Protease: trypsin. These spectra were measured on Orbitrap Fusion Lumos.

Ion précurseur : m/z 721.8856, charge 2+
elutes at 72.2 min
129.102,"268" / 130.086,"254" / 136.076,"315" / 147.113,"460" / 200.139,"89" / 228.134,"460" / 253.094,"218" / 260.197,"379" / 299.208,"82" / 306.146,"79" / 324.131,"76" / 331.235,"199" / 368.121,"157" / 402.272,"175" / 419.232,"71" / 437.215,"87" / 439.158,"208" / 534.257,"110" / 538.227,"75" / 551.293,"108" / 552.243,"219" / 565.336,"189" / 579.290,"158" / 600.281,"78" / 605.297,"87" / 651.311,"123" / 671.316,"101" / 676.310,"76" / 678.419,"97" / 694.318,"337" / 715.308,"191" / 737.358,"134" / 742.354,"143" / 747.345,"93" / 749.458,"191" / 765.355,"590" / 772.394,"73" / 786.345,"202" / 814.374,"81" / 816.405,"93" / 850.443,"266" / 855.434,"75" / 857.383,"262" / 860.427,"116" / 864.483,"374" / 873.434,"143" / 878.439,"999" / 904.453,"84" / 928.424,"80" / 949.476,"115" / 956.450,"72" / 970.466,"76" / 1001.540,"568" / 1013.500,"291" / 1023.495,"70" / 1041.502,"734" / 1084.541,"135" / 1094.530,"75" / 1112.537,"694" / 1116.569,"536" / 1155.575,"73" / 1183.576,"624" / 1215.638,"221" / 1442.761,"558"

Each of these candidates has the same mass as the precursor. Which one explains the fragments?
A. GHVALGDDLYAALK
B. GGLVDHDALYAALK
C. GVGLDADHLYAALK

B, GGLVDHDALYAALK. b and y ion matches: 11 for A, 19 for B and 13 for C.

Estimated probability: 0.99
Peak annotations: 129.102 (y1-H2O); 130.086 (y1-NH3); 136.076 (Y immonium); 147.113 (y1); 200.139 (a3); 228.134 (b3); 253.094 (int(DH)); 260.197 (y2); 306.146 (int(YAA)); 324.131 (int(HDA)); 331.235 (y3); 368.121 (int(DHD)); 402.272 (y4); 419.232 (int(ALYA)); 437.215 (int(HDAL)); 439.158 (int(DHDA)); 551.293 (a6); 565.336 (y5); 579.290 (b6); 676.310 (b7-H2O); 678.419 (y6); 694.318 (b7); 737.358 (a8); 747.345 (b8-H2O); 749.458 (y7); 765.355 (b8); 850.443 (a9); 860.427 (b9-H2O); 864.483 (y8); 878.439 (b9); 1001.540 (y9); 1023.495 (b10-H2O); 1041.502 (b10); 1084.541 (a11); 1094.530 (b11-H2O); 1112.537 (b11); 1116.569 (y10); 1155.575 (a12); 1183.576 (b12); 1215.638 (y11); 1442.761 (prec)